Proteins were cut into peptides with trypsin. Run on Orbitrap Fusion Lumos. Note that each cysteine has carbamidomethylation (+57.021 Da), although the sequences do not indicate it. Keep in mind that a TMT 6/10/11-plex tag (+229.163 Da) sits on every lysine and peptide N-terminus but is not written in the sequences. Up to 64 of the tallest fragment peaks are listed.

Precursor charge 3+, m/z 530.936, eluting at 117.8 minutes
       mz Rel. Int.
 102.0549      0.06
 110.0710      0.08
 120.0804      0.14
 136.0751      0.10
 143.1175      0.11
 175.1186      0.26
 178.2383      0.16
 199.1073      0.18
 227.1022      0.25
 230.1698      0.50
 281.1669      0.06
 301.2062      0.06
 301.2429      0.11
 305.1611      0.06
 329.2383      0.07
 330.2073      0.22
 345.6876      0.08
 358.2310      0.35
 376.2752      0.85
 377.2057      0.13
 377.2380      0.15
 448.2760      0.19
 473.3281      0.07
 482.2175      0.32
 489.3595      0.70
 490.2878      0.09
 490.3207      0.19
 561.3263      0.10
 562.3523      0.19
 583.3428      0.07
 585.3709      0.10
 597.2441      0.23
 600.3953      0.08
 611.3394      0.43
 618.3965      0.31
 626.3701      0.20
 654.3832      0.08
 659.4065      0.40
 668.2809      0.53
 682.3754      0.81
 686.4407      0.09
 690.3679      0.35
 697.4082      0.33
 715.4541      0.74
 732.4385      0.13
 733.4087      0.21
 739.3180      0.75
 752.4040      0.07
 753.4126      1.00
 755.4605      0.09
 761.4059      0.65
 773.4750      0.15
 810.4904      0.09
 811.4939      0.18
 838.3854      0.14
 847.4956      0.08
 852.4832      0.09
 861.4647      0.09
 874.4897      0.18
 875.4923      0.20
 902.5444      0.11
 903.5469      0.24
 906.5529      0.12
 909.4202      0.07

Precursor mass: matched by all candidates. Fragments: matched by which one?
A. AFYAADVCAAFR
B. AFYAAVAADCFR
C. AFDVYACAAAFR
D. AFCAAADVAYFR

Answer: B (AFYAAVAADCFR). For the b and y ions, the match counts are 8 for A, 13 for B, 3 for C and 3 for D.

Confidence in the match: confident, 99%
Peaks accounted for: y1 175.12; y3 482.22; y4 597.24; y5 668.28; y6 739.32; y7 838.39; y8 909.42; b1 301.21; b2 448.28; b3 611.34; b4 682.38; b5 753.41; b6 852.48; y2-NH3 305.16; a3 583.34; a4 654.38; immonium F 120.08; immonium Y 136.08; tag ion 230.17